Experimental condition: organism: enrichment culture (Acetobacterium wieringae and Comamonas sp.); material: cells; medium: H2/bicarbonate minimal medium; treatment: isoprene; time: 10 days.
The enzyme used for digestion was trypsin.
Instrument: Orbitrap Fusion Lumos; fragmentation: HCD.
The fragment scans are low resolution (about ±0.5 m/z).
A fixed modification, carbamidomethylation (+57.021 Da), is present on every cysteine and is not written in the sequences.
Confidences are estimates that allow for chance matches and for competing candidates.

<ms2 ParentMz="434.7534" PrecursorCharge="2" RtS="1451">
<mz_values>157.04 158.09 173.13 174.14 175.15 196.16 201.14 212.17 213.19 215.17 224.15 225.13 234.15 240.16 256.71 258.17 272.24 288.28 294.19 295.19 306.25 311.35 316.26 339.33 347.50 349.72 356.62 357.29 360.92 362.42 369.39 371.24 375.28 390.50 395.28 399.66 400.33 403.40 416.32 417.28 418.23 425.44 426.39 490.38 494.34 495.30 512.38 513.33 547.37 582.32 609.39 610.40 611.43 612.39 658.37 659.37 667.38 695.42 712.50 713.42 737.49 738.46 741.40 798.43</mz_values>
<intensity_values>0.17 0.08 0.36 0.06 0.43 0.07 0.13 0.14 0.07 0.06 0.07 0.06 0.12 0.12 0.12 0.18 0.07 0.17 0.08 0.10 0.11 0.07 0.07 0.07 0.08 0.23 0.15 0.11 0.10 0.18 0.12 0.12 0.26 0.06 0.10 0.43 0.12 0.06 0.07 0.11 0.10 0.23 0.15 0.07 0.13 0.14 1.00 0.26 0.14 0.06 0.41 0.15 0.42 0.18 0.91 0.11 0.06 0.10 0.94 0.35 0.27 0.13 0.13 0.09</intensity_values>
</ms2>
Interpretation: GVTVSHLR [very strong]
Modified residues: none
Chemical formula: C37H65N13O11
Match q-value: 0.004
Measured neutral mass: 867.492 Da
Peptide ends: one end was not made by the enzyme
Residues the ladder does not order: G1-V2
Ions assigned: y1 175.15 | b3-18 240.16 | y4(2+) 256.71 | b3 258.17 | y2 288.28 | y5(2+) 306.25 | b4-18 339.33 | b4 357.29 | a5 416.32 | y3 425.44 | y4-18 494.34 | y4-17 495.30 | y4 512.38 | y4 M+1 513.33 | y5 611.43 | y5 M+1 612.39 | y6-17 695.42 | y6 712.50 | y6 M+1 713.42